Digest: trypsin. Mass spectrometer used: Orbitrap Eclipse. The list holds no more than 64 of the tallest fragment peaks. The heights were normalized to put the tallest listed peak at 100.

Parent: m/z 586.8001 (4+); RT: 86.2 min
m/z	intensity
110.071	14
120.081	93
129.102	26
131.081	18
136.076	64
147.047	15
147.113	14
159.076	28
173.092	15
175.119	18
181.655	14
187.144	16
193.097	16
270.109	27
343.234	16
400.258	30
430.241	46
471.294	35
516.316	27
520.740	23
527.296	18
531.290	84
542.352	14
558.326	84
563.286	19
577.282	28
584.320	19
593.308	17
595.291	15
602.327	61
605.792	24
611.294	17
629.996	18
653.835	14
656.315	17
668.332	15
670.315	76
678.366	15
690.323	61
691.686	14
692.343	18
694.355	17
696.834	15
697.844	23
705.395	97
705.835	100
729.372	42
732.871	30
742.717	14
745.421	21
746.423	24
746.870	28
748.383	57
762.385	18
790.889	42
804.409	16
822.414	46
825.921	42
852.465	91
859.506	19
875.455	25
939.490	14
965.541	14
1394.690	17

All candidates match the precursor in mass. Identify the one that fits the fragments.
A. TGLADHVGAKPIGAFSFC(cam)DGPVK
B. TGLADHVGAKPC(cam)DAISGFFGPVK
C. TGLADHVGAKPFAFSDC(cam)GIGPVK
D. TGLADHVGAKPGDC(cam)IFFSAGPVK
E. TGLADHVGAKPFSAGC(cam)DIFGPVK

Answer D: TGLADHVGAKPGDC(cam)IFFSAGPVK.

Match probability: 0.99
Assignments: 110.071 -> immonium H, 120.081 -> immonium F, 129.102 -> y1-H2O, 131.081 -> a2, 147.113 -> y1, 159.076 -> b2, 270.109 -> int PGD, 343.234 -> y3, 400.258 -> y4, 471.294 -> y5, 558.326 -> y6, 563.286 -> y10 2+, 577.282 -> b6-H2O, 595.291 -> b6, 690.323 -> b14 2+, 691.686 -> y20 3+, 694.355 -> b7, 697.844 -> y13 2+, 705.395 -> y7, 729.372 -> y21 3+, 746.870 -> b15 2+, 748.383 -> y22 3+, 804.409 -> b9-H2O, 822.414 -> b9, 825.921 -> y16 2+, 852.465 -> y8, 875.455 -> y17 2+, 965.541 -> y9, 1394.690 -> y13